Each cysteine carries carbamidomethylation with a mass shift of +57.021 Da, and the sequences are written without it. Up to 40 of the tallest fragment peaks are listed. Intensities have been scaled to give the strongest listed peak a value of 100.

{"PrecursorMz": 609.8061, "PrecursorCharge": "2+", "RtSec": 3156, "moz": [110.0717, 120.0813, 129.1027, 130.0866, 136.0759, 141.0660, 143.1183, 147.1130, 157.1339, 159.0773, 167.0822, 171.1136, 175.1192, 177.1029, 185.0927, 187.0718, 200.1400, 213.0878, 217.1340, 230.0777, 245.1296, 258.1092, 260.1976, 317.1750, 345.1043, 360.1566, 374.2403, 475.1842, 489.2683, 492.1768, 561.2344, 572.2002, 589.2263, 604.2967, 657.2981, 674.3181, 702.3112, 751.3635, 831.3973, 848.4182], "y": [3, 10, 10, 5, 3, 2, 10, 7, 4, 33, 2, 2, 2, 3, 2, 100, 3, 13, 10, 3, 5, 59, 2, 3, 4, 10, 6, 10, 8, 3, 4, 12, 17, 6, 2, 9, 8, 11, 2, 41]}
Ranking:
1. DAALPFDDNIK (prob. 99%)
Mods: none
Bonds covered: 9 of 10
Neutral mass: 1217.598 Da
Annotation: 187.0718 [b(2)], 258.1092 [b(3)], 848.4182 [y(7)], 159.0773 [a(2)], 589.2263 [internal PFDDN], 751.3635 [y(6)], 120.0813 [immonium F], 217.1340 [internal PF-CO], 129.1027 [y(1)-H2O], 360.1566 [internal PFD], 475.1842 [internal PFDD], 489.2683 [y(4)], 702.3112 [internal PFDDNI], 147.1130 [y(1)], 374.2403 [y(3)], 604.2967 [y(5)], 245.1296 [internal PF], 130.0866 [y(1)-NH3], 345.1043 [internal DDN], 230.0777 [internal DN], 492.1768 [internal FDDN], 260.1976 [y(2)], 831.3973 [y(7)-NH3]

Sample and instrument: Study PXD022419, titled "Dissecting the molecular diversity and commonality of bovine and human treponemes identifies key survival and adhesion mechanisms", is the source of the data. The sample: material: cell pellet. Peptides were produced with trypsin as the protease. Instrument of acquisition: Q Exactive.